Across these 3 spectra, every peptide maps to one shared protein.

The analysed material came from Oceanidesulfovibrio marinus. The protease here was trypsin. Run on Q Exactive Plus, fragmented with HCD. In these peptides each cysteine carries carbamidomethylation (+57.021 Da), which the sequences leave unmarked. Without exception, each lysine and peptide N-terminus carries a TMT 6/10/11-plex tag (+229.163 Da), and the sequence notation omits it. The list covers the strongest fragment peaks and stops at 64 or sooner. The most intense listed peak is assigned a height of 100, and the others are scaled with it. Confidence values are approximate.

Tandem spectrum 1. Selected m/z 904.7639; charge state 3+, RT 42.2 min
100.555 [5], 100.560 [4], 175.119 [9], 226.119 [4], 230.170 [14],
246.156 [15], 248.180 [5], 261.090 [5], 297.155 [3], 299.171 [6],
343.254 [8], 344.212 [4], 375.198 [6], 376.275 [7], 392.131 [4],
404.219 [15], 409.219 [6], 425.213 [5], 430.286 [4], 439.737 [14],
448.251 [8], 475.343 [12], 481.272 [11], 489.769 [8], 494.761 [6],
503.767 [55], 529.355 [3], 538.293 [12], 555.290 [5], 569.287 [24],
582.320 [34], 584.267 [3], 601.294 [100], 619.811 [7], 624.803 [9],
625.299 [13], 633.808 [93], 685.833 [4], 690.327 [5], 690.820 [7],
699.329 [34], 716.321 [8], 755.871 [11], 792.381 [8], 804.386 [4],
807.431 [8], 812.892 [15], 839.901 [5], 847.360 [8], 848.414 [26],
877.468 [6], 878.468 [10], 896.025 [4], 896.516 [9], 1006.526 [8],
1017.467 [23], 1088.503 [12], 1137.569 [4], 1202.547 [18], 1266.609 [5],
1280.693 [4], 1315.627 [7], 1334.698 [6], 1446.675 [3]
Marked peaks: 175.119 (y1 +R), 246.156 (y2 +A), 375.198 (y3 +E), 601.294 (y5 +PE), 716.321 (y6 +D), 847.360 (y7 +M), 1017.467 (y9 +LG), 1088.503 (y10 +A), 1202.547 (y11 +N), 1315.627 (y12 +L), 1446.675 (y13 +M), 344.212 (b1 +N), 481.272 (b2 +H), 582.320 (b3 +T), 807.431 (b5 +PQ), 404.219 (b5 2+), 878.468 (b6 +A), 439.737 (b6 2+), 1006.526 (b7 +Q), 503.767 (b7 2+), 1137.569 (b8 +M), 569.287 (b8 2+), 1266.609 (b9 +E), 633.808 (b9 2+), 699.329 (b10 2+ +M), 755.871 (b11 2+ +L), 812.892 (b12 2+ +N), 848.414 (b13 2+ +A), 584.267 (y5-NH3), 494.761 (b7-H2O 2+), 624.803 (b9-H2O 2+), 625.299 (b9-NH3 2+), 690.327 (b10-H2O 2+), 690.820 (b10-NH3 2+), 804.386 (b12-NH3 2+), 839.901 (b13-NH3 2+), 226.119 (int PQ), 261.090 (int ME), 297.155 (int PQA), 299.171 (int LNA), 392.131 (int MEM), 425.213 (int PQAQ), 230.170 (intact tag)
Possible sequences:
#1 NHTPQAQMEMLNALGMDPEEAR, probability 0.99

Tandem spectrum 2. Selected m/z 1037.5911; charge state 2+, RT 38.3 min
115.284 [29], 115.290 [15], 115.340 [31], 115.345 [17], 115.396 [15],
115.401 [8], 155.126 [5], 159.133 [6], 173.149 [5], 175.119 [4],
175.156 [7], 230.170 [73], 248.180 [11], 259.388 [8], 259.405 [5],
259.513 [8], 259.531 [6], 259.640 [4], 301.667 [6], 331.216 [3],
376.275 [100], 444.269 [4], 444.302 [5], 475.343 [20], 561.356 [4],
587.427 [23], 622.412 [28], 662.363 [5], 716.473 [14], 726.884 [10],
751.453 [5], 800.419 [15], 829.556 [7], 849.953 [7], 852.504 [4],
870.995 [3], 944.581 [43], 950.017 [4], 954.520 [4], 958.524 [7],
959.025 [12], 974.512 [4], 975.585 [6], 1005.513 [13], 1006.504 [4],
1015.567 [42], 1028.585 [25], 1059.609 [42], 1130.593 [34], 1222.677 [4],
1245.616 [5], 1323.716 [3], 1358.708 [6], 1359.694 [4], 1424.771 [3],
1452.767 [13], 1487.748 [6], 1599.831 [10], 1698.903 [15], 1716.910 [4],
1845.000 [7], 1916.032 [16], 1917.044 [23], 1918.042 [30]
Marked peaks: 376.275 (y1 +K), 475.343 (y2 +V), 622.412 (y3 +F), 751.453 (y4 +E), 852.504 (y5 +T), 1015.567 (y6 +Y), 1130.593 (y7 +D), 1245.616 (y8 +D), 1358.708 (y9 +I), 1487.748 (y10 +E), 587.427 (b1 +K), 716.473 (b2 +E), 829.556 (b3 +I), 944.581 (b4 +D), 1059.609 (b5 +D), 1222.677 (b6 +Y), 1323.716 (b7 +T), 662.363 (b7 2+), 1452.767 (b8 +E), 726.884 (b8 2+), 1599.831 (b9 +F), 800.419 (b9 2+), 1698.903 (b10 +V), 849.953 (b10 2+), 1424.771 (a8), 1028.585 (precursor-H2O 2+), 230.170 (intact tag)
Possible sequences:
#1 KEIDDYTEFVK, probability 0.99

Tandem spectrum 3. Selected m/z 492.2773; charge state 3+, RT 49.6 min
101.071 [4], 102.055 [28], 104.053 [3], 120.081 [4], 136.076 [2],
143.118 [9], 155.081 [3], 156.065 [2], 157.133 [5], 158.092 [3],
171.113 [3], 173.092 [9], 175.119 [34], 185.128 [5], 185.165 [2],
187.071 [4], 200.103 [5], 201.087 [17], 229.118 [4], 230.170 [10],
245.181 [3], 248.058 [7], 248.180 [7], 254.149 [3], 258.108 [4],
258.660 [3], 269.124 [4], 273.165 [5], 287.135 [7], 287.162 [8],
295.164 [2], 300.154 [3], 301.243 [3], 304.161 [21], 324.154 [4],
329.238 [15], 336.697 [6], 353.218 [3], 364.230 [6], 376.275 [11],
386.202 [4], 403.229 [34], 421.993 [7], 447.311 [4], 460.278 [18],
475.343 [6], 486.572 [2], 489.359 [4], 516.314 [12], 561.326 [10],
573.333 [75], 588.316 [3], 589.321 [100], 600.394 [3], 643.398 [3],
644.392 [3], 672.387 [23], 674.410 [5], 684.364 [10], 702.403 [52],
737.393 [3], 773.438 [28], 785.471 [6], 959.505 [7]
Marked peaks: 175.119 (y1 +R), 304.161 (y2 +E), 403.229 (y3 +V), 516.314 (y4 +L), 258.660 (y4 2+), 573.333 (y5 +G), 329.238 (b1 +V), 460.278 (b2 +M), 589.321 (b3 +E), 702.403 (b4 +L), 773.438 (b5 +A), 959.505 (b7 +EG), 158.092 (y1-NH3), 287.135 (y2-NH3), 386.202 (y3-NH3), 684.364 (y6-H2O), 301.243 (a1), 561.326 (a3), 674.410 (a4), 143.118 (int GL-CO), 157.133 (int LA-CO), 171.113 (int GL), 173.092 (int AE-CO), 185.128 (int LA), 187.071 (int EG), 201.087 (int AE), 229.118 (int VE), 258.108 (int AEG), 300.154 (int EGL), 102.055 (E immonium), 104.053 (M immonium), 230.170 (intact tag)
Possible sequences:
#1 VMELAEGLVER, probability 0.99

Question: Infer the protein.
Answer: Aspartate--tRNA(Asp/Asn) ligase (aspS, A0A6P1ZJT6).

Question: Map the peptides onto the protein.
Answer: VMELAEGLVER (274-284), KEIDDYTEFVK (358-368), NHTPQAQMEMLNALGMDPEEAR (512-533).

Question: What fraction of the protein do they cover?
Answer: Coverage by residue: 44 of 613 (7%).